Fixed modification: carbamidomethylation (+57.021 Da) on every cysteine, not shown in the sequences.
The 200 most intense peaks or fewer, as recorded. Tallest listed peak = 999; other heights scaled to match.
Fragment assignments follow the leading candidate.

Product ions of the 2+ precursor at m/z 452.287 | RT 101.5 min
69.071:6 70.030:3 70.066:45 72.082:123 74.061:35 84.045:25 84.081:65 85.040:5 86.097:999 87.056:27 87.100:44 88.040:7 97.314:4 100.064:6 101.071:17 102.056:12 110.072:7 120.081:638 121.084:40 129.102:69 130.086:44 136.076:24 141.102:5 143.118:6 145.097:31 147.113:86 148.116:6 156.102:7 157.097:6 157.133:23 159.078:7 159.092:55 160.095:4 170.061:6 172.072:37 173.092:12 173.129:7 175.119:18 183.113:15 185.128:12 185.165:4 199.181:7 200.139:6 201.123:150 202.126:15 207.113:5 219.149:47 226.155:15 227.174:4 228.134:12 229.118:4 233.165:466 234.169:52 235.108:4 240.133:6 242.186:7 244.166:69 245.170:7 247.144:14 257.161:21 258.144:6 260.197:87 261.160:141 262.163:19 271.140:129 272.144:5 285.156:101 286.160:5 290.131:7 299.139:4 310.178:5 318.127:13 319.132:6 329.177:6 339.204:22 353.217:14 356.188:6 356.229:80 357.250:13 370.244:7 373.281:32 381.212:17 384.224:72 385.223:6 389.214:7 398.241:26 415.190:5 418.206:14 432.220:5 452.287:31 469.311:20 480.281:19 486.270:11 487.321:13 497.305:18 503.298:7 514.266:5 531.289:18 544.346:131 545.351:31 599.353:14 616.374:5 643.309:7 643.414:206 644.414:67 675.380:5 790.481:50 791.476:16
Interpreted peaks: 147.113 [y1 +K], 260.197 [y2 +L], 373.281 [y3 +I], 487.321 [y4 +N], 244.166 [y4^2+], 643.414 [y6 +GV], 790.481 [y7 +F], 261.160 [b2 +LF], 531.289 [b5 +GVN], 129.102 [y1-H2O], 130.086 [y1-NH3], 242.186 [y2-H2O], 469.311 [y4-H2O], 514.266 [b5-NH3], 233.165 [a2], 503.298 [a5], 452.287 [precursor^2+], 157.097 [internal-GV], 199.181 [internal-IL-CO], 200.139 [internal-NI-CO], 227.174 [internal-IL], 228.134 [internal-NI], 271.140 [internal-GVN], 384.224 [internal-GVNI], 418.206 [internal-FGVN], 72.082 [imm. V], 84.081 [imm. K-NH3], 86.097 [imm. L/I], 87.056 [imm. N], 120.081 [imm. F], 87.100 [imm. L/I iso1], 121.084 [imm. F iso1], 148.116 [y1 iso1], 234.169 [a2 iso1], 262.163 [b2 iso1], 272.144 [internal-GVN iso1], 644.414 [y6 iso1]
Plausible peptides:
  LFGVNILK (confidence 50%)
  LFGVNLLK (confidence 50%)
Measured neutral mass: 902.559 Da

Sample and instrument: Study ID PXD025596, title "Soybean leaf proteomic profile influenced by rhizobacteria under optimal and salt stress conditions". The sample comes from Glycine max. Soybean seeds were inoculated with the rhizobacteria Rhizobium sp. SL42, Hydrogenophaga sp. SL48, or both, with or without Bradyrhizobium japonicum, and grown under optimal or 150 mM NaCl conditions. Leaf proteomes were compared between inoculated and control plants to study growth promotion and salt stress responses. Sample details: material: leaf; setting: growth chamber, vermiculite; time: 28 days after planting. The digestion used trypsin. Instrument: Q Exactive HF.